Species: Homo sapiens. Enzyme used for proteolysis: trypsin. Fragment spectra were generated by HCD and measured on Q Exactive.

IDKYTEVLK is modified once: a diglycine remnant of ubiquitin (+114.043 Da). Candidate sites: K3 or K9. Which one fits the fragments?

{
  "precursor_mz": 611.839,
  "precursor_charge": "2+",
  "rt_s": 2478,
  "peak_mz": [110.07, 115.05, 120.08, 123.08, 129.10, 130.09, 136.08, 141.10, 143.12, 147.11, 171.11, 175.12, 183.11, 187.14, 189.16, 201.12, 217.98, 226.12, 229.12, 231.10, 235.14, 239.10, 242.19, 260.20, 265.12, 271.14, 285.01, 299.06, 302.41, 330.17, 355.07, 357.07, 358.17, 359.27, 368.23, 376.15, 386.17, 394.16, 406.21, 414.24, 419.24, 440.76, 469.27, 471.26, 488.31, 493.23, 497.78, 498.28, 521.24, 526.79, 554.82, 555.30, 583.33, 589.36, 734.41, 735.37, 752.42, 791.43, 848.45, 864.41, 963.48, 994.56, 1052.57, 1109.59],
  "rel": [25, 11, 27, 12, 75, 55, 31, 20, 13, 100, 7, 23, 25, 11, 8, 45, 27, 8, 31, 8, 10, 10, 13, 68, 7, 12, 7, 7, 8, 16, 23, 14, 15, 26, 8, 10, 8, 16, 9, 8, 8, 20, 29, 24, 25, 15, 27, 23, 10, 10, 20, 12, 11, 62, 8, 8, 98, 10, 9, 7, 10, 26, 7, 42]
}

The site that agrees with y1+ at 147.11, y2+ at 260.20 and y6+ at 752.42 is K3 and not K9. Modified at K3: IDK[+114.0429]YTEVLK.

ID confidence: firm
Peak assignments:
129.10 → y1-H2O+
130.09 → y1-NH3+
136.08 → imm(Y)
147.11 → y1+
201.12 → a2+
229.12 → b2+
231.10 → internal-TE
242.19 → y2-H2O+
260.20 → y2+
265.12 → internal-YT
330.17 → internal-TEV
358.17 → internal-DK[+114.0429]
359.27 → y3+
376.15 → internal-YTE-H2O
394.16 → internal-YTE
406.21 → internal-K[+114.0429]Y
471.26 → b3+
488.31 → y4+
493.23 → internal-YTEV
497.78 → y7++
521.24 → internal-DK[+114.0429]Y
555.30 → y8++
589.36 → y5+
734.41 → y6-H2O+
735.37 → b5+
752.42 → y6+
864.41 → b6+
963.48 → b7+
994.56 → y7+
1109.59 → y8+